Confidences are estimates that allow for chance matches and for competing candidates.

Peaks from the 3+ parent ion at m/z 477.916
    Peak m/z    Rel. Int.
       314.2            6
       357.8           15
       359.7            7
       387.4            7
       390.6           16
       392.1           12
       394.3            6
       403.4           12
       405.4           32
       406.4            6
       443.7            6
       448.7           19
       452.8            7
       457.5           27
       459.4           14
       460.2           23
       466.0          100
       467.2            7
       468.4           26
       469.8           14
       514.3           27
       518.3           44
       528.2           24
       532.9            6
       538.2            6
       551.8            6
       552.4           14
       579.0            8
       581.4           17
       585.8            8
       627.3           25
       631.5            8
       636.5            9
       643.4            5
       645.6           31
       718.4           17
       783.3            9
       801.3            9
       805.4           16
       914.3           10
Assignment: AAGGAAEVSSILEEK
Match confidence: 0.99
Modified residues: none
Backbone bonds with an ion: 9 of 14
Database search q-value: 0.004
Precursor neutral mass: 1430.726 Da
Peptide ends: one end was not made by the enzyme
Peak assignments: 405.4 = y3, 518.3 = y4, 631.5 = y5, 718.4 = y6, 359.7 = y6^2, 805.4 = y7, 403.4 = y7^2, 452.8 = y8^2, 645.6 = y13^2, 528.2 = b7, 627.3 = b8, 314.2 = b8^2, 357.8 = b9^2, 801.3 = b10, 914.3 = b11, 514.3 = b12^2, 579.0 = b13^2, 643.4 = b14^2, 394.3 = y7-H2O^2, 443.7 = y8-H2O^2, 636.5 = y13-H2O^2, 783.3 = b10-H2O, 392.1 = b10-H2O^2, 448.7 = b11-H2O^2, 406.4 = y3 M+1

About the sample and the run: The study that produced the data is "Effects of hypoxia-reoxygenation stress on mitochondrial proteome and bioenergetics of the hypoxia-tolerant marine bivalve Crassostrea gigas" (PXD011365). The biological source of the sample is Magallana gigas. Conditions of this sample: material: gill mitochondria. Proteins were cut into peptides with trypsin. Fragment ions were generated by CID. Fragment tolerance: 0.5 m/z.